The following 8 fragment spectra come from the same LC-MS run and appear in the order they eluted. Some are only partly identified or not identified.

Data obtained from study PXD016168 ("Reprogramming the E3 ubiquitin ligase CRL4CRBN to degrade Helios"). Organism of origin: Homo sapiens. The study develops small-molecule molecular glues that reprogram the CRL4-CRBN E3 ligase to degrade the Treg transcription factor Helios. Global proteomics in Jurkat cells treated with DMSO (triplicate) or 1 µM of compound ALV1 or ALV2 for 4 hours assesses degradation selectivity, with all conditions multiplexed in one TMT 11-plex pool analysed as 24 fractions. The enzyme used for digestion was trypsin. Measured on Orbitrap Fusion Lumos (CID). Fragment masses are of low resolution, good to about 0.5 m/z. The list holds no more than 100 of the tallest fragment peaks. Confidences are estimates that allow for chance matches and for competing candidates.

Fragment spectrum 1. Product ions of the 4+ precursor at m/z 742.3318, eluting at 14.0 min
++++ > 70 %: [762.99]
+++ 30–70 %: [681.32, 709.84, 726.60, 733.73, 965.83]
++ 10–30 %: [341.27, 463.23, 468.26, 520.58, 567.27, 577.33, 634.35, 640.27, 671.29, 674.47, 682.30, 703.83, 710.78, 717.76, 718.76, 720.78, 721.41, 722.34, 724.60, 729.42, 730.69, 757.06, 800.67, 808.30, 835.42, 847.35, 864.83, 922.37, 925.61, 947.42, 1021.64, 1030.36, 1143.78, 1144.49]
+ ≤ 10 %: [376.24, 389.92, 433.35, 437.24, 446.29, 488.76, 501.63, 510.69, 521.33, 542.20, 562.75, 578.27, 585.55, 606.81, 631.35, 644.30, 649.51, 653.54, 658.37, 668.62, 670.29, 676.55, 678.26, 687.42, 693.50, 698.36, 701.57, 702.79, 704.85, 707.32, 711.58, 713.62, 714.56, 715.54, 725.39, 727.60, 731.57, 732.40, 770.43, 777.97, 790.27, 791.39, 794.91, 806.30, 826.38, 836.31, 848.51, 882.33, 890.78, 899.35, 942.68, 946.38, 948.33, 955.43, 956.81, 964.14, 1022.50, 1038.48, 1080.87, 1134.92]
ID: [TMT6plex]-THVNPM[Oxidation]DEEENEVNHVN[Deamidated]GEQENR
Match confidence: 75%
Other possibilities: [TMT6plex]-THVNPM[Oxidation]DEEENEVNHVNGEQEN[Deamidated]R, 15%; [TMT6plex]-THVNPM[Oxidation]DEEENEVNHVNGEQ[Deamidated]ENR, 5%
Annotated peaks, taking the likeliest candidate: 732.40 -> y6 | 847.35 -> y7 | 946.38 -> y8 | 770.43 -> y13++ | 899.35 -> y15++ | 964.14 -> y16++ | 1021.64 -> y17++ | 1143.78 -> y19++ | 468.26 -> b2 | 567.27 -> b3 | 681.32 -> b4 | 341.27 -> b4++ | 463.23 -> b6++ | 674.47 -> b15+++ | 762.99 -> y19+++ or b11-NH3++ | 925.61 -> b6 or b22-H2O+++ | 682.30 -> b4 M+1 | 848.51 -> y7 M+1

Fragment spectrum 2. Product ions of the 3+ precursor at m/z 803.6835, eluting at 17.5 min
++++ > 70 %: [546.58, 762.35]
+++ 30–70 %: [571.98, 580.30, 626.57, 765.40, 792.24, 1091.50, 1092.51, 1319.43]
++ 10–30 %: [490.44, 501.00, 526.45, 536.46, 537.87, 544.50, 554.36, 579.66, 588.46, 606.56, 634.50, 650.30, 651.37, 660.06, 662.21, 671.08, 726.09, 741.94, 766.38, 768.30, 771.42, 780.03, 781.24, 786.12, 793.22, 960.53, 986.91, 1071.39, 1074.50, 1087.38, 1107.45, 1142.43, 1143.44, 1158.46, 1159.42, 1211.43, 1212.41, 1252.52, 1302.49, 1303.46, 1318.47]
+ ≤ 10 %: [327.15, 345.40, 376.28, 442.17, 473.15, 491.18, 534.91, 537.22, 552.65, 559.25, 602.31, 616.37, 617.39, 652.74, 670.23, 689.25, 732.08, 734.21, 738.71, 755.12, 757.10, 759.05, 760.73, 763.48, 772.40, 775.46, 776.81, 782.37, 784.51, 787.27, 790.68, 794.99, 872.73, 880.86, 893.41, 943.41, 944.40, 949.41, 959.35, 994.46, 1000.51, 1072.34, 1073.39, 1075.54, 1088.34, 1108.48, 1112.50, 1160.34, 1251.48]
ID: [TMT6plex]-ENC[Carbamidomethyl]M[Dioxidation]YQAC[Carbamidomethyl]PTQDC[Carbamidomethyl]NK[TMT6plex]
Match confidence: 85%
Other possibilities: none in contention
Chemical formula: C90[13C]8H155N25[15N]2O35S4 | Error: +0.7 ppm | Backbone bonds with an ion: 11 of 14
Annotated peaks: 376.28 -> y1 | 490.44 -> y2 | 650.30 -> y3 | 765.40 -> y4 | 893.41 -> y5 | 994.46 -> y6 | 1091.50 -> y7 | 546.58 -> y7++ | 1251.48 -> y8 | 626.57 -> y8++ | 726.09 -> y10++ | 473.15 -> b2 | 959.35 -> b5 | 1087.38 -> b6 | 1158.46 -> b7 | 579.66 -> b7++ | 1318.47 -> b8 | 660.06 -> b8++ | 1074.50 -> y7-NH3 | 652.74 -> y9-H2O++ | 768.30 -> a4 | 766.38 -> y4 M+1 | 1075.54 -> y7-NH3 M+1 | 1088.34 -> b6 M+1 | 1092.51 -> y7 M+1

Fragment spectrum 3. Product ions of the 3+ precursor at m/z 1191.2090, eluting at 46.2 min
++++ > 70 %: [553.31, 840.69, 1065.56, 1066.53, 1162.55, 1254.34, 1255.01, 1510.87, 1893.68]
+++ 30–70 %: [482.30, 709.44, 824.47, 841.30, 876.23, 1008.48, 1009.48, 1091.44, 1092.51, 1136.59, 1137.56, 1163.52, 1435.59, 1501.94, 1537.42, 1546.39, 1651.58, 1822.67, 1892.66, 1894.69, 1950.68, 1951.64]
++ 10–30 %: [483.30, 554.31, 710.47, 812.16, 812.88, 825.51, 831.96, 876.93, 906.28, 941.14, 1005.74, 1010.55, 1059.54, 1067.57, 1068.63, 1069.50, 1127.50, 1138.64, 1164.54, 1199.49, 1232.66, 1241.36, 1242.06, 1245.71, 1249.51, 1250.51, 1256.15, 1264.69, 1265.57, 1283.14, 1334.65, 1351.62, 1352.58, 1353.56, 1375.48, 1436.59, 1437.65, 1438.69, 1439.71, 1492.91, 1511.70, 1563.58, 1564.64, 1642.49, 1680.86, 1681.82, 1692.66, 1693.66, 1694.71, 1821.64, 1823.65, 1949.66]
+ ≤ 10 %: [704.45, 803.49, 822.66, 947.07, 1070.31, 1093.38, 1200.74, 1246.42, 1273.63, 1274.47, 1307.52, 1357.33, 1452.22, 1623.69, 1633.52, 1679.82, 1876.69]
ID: [TMT6plex]-EDETSDGQASGEQEEAGPSSSQAGPSN[Deamidated]GVAPLPR
Match confidence: 90%
Other possibilities: none in contention
Chemical formula: C141[13C]4H228N41[15N]O63 | Error: +0.5 ppm | Backbone bonds with an ion: 20 of 33
Annotated peaks: 482.30 -> y4 | 553.31 -> y5 | 709.44 -> y7 | 824.47 -> y8 | 1008.48 -> y10 | 1065.56 -> y11 | 1136.59 -> y12 | 1264.69 -> y13 | 1351.62 -> y14 | 1438.69 -> y15 | 812.16 -> y17++ | 1679.82 -> y18 | 840.69 -> y18++ | 876.23 -> y19++ | 1069.50 -> y22++ | 1241.36 -> y26++ | 704.45 -> b4 | 906.28 -> b6 | 1091.44 -> b8 | 1249.51 -> b10 | 1435.59 -> b12 | 1563.58 -> b13 | 1692.66 -> b14 | 1821.64 -> b15 | 1892.66 -> b16 | 947.07 -> b16++ | 1949.66 -> b17 | 1254.34 -> b23++ | 1334.65 -> y14-NH3 | 1273.63 -> b24-H2O++ | 483.30 -> y4 M+1 | 554.31 -> y5 M+1 | 710.47 -> y7 M+1 | 825.51 -> y8 M+1 | 1009.48 -> y10 M+1 | 1092.51 -> b8 M+1 | 1137.56 -> y12 M+1 | 1265.57 -> y13 M+1 | 1352.58 -> y14 M+1 | 1436.59 -> b12 M+1 | 1439.71 -> y15 M+1 | 1693.66 -> b14 M+1

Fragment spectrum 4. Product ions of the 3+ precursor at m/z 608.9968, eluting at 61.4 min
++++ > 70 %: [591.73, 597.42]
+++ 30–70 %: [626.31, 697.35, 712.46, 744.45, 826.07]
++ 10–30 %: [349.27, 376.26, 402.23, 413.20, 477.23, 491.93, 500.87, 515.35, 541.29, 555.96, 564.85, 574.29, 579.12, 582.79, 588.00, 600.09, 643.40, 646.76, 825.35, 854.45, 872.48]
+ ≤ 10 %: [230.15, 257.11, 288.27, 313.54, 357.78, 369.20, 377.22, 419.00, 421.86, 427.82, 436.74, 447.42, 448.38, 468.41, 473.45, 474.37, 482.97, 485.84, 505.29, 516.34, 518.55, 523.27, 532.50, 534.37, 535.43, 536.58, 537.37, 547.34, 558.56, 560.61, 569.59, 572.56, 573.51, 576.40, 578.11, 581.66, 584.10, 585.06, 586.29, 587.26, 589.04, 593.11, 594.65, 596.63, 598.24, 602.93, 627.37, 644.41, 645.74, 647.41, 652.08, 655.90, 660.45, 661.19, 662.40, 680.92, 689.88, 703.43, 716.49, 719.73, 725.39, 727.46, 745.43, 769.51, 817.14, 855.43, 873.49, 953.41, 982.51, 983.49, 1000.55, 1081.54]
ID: [TMT6plex]-ED[Dehydrated]GLAQQQTQLNLR
Match confidence: 60%
Other possibilities: [TMT6plex]-E[Dehydrated]DGLAQQQTQLNLR, 25%
Annotated peaks, taking the likeliest candidate: 288.27 -> y2 | 402.23 -> y3 | 515.35 -> y4 | 643.40 -> y5 | 744.45 -> y6 | 872.48 -> y7 | 436.74 -> y7++ | 1000.55 -> y8 | 500.87 -> y8++ | 564.85 -> y9++ | 626.31 -> b4 | 697.35 -> b5 | 349.27 -> b5++ | 825.35 -> b6 | 413.20 -> b6++ | 953.41 -> b7 | 477.23 -> b7++ | 1081.54 -> b8 | 541.29 -> b8++ | 591.73 -> b9++ | 655.90 -> b10++ | 712.46 -> b11++ | 826.07 -> b13++ | 854.45 -> y7-H2O | 491.93 -> y8-H2O++ | 555.96 -> y9-H2O++ | 582.79 -> b9-H2O++ | 516.34 -> y4 M+1 | 627.37 -> b4 M+1 | 644.41 -> y5 M+1 | 745.43 -> y6 M+1 | 873.49 -> y7 M+1

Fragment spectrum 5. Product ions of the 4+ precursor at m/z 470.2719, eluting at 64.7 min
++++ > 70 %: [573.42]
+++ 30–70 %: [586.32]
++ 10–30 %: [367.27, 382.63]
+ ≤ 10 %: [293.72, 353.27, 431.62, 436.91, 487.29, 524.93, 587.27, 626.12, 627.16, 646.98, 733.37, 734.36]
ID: [TMT6plex]-EQVFPVDALHHK[TMT6plex]
Match confidence: 90%
Other possibilities: none in contention
Chemical formula: C81[13C]8H138N20[15N]2O22 | Error: +1.1 ppm | Backbone bonds with an ion: 4 of 11
Annotated peaks: 524.93 -> y7++ | 573.42 -> y8++ | 646.98 -> y9++ | 431.62 -> y9+++ | 487.29 -> b2 | 586.32 -> b3 | 293.72 -> b3++ | 733.37 -> b4 | 367.27 -> b4++ | 382.63 -> y8+++ or y4++ | 587.27 -> b3 M+1 | 734.36 -> b4 M+1

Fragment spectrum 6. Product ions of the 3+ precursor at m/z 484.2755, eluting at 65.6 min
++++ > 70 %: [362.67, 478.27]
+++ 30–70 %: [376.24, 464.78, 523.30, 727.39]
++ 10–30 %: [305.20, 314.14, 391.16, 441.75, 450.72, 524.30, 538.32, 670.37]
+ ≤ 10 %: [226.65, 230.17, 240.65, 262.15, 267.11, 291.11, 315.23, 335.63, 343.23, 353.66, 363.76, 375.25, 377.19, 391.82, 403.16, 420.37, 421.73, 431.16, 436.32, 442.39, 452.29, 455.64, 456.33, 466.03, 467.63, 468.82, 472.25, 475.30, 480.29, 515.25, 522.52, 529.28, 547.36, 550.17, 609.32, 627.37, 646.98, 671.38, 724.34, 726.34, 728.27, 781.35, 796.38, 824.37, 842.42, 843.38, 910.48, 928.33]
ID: [TMT6plex]-IHEN[Deamidated]GFFK[TMT6plex]
Match confidence: 99%
Other possibilities: none in contention
Chemical formula: C63[13C]8H105N13[15N]2O17 | Error: +1.7 ppm | Backbone bonds with an ion: 7 of 7
Annotated peaks: 376.24 -> y1 | 523.30 -> y2 | 262.15 -> y2++ | 670.37 -> y3 | 335.63 -> y3++ | 727.39 -> y4 | 842.42 -> y5 | 421.73 -> y5++ | 343.23 -> b1 | 480.29 -> b2 | 240.65 -> b2++ | 609.32 -> b3 | 305.20 -> b3++ | 724.34 -> b4 | 362.67 -> b4++ | 781.35 -> b5 | 391.16 -> b5++ | 464.78 -> b6++ | 538.32 -> b7++ | 353.66 -> b4-H2O++ | 529.28 -> b7-H2O++ | 452.29 -> a2 | 478.27 -> parent-H2O+++ | 377.19 -> y1 M+1 | 524.30 -> y2 M+1 | 671.38 -> y3 M+1 | 728.27 -> y4 M+1 | 843.38 -> y5 M+1

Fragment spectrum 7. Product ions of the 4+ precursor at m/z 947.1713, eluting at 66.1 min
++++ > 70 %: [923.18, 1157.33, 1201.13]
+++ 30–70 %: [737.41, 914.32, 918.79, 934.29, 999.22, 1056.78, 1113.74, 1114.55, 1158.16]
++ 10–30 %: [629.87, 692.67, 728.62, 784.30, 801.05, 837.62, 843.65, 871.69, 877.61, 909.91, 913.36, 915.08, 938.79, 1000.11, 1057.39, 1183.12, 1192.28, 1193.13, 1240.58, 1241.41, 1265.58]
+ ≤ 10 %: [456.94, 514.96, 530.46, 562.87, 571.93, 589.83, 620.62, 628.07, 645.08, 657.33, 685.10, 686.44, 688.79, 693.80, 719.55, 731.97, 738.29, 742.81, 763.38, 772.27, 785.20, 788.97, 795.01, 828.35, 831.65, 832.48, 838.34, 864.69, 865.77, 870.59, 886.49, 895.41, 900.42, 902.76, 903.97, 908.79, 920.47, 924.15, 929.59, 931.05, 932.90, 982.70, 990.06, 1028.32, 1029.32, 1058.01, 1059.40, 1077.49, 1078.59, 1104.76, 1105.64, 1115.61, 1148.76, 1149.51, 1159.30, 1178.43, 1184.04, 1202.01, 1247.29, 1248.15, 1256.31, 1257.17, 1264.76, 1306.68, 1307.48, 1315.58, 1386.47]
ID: [TMT6plex]-DS[Phospho]SGQEDETQSSNDDPSQSVASQDAQEIIRPR
Match confidence: 45%
Other possibilities: [TMT6plex]-DSS[Phospho]GQEDETQSSNDDPSQSVASQDAQEIIRPR, 45%
Annotated peaks, taking the likeliest candidate: 982.70 -> y8 | 692.67 -> y12++ | 999.22 -> y18++ | 1056.78 -> y19++ | 1113.74 -> y20++ | 801.05 -> y22+++ | 1264.76 -> y23++ | 843.65 -> y23+++ | 1315.58 -> y24++ | 784.30 -> b5 | 913.36 -> b6 | 1028.32 -> b7 | 1386.47 -> b10 | 686.44 -> b5-H3PO4 | 1059.40 -> b8-H3PO4 | 1240.58 -> b9-H2O | 1241.41 -> b9-NH3 | 1157.33 -> b8 or y21++ | 785.20 -> b5 M+1 | 1029.32 -> b7 M+1

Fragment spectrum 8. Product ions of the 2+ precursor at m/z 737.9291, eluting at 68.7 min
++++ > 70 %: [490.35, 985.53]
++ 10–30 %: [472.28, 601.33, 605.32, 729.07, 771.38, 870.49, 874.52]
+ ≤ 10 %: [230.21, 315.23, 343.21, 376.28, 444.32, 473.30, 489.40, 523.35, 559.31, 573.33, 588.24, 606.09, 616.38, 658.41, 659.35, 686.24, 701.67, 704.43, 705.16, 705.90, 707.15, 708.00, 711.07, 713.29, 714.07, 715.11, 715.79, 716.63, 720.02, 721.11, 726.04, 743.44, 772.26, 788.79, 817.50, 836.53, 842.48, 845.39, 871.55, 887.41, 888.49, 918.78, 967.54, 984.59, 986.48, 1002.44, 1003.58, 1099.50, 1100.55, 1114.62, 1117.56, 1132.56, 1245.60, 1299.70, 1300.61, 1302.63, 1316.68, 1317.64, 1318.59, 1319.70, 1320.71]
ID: [TMT6plex]-LEEGLVN[Deamidated]NK[TMT6plex]
Match confidence: 98%
Other possibilities: none in contention
Chemical formula: C59[13C]8H113N13[15N]2O21 | Error: -0.5 ppm | Backbone bonds with an ion: 8 of 8
Annotated peaks: 376.28 -> y1 | 490.35 -> y2 | 605.32 -> y3 | 704.43 -> y4 | 817.50 -> y5 | 874.52 -> y6 | 1003.58 -> y7 | 1132.56 -> y8 | 343.21 -> b1 | 472.28 -> b2 | 601.33 -> b3 | 658.41 -> b4 | 771.38 -> b5 | 870.49 -> b6 | 985.53 -> b7 | 1099.50 -> b8 | 588.24 -> y3-NH3 | 315.23 -> a1 | 444.32 -> a2 | 573.33 -> a3 | 743.44 -> a5 | 729.07 -> parent-H2O++ | 659.35 -> b4 M+1 | 772.26 -> b5 M+1 | 871.55 -> b6 M+1 | 1100.55 -> b8 M+1